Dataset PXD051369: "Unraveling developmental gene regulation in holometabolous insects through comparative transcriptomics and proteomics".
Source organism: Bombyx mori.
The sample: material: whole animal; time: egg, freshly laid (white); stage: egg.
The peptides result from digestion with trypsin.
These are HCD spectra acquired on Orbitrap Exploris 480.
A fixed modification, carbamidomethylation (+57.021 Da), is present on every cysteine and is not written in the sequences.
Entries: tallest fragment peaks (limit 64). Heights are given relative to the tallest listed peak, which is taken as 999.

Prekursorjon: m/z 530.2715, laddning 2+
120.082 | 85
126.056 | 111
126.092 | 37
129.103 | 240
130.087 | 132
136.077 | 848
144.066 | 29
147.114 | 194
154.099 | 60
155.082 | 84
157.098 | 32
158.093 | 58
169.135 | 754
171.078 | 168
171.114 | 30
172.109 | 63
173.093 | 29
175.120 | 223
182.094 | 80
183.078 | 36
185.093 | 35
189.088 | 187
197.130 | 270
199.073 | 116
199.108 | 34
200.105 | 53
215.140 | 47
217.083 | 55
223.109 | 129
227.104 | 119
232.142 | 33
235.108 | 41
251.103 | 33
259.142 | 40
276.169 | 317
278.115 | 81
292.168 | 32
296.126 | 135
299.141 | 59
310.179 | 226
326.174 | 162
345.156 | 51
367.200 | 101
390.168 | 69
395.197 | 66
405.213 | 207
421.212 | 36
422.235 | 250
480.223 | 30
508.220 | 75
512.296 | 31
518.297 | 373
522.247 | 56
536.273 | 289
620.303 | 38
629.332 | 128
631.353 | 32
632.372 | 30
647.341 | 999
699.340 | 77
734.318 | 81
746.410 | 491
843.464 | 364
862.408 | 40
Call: ESPVEIETR, 99%
Mods: none
Formula: C44H74N12O18
Calculated mass: 1058.5244 Da
Mass error: +3.8 ppm
Share of listed intensity explained: 56%
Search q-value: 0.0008
Source protein: Coatomer subunit gamma (copg1, Q9NKX3)
Location: 586-594
Species: Bombyx mori
Order not fixed by the main ion series: E1-S2
Assigned peaks:
  157.098 int(SP-CO)
  158.093 y1-NH3+
  169.135 int(PV-CO)
  175.120 y1+
  185.093 int(SP)
  189.088 a2+
  197.130 int(PV)
  199.073 b2-H2O+
  217.083 b2+
  259.142 y2-NH3+
  276.169 y2+
  296.126 b3-H2O+
  326.174 int(PVE)
  395.197 b4-H2O+
  405.213 y3+
  422.235 y7++
  518.297 y4+
  629.332 y5-H2O+
  647.341 y5+
  746.410 y6+
  843.464 y7+